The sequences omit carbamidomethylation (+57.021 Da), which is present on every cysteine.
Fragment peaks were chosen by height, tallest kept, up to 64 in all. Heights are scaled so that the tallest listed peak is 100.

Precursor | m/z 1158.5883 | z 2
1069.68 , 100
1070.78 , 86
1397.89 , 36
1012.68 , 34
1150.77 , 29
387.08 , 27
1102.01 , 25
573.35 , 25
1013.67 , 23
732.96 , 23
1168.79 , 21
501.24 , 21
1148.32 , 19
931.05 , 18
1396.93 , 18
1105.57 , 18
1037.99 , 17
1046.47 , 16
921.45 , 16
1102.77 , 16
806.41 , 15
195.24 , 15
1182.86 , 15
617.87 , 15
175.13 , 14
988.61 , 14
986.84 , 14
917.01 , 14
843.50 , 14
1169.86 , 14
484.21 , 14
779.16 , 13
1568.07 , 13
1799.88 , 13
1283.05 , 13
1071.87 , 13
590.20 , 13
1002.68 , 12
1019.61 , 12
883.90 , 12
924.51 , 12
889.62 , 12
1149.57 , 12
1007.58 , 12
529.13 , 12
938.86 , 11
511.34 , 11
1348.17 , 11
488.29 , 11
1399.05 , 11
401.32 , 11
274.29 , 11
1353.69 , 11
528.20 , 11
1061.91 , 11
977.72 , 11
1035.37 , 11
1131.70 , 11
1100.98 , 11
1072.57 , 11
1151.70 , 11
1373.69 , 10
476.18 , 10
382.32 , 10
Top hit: NPGSYACGIDLVGPANLETLVR
Confidence: 99%
Other candidates: n/a
Elemental formula: C100H162N28O33S
Bond coverage: 9 of 21
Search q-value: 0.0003
Observed mass: 2315.162 Da
Order not fixed by the main ion series: N1-A6, C7-I9, P14-E18, T19-L20
What each peak is: 175.13 -> y1 | 195.24 -> b2-NH3 | 274.29 -> y2 | 488.29 -> y4 | 501.24 -> b5-H2O | 573.35 -> b6-NH3 | 590.20 -> b6 | 1007.58 -> a10 | 1012.68 -> y9 | 1013.67 -> y9 13C | 1035.37 -> b10 | 1069.68 -> y10 | 1070.78 -> y10 13C | 1131.70 -> b11-NH3 | 1149.57 -> precursor-H2O++ | 1168.79 -> y11 | 1169.86 -> y11 13C | 1396.93 -> y13

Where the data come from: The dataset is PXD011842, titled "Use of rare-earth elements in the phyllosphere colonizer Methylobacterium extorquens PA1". Taxon: Methylorubrum extorquens PA1. Sample details: strain: PA1; material: bacterial cells. enzyme=trypsin. Instrument: Orbitrap Fusion, HCD. MS2 resolution: low (0.5 m/z tolerance).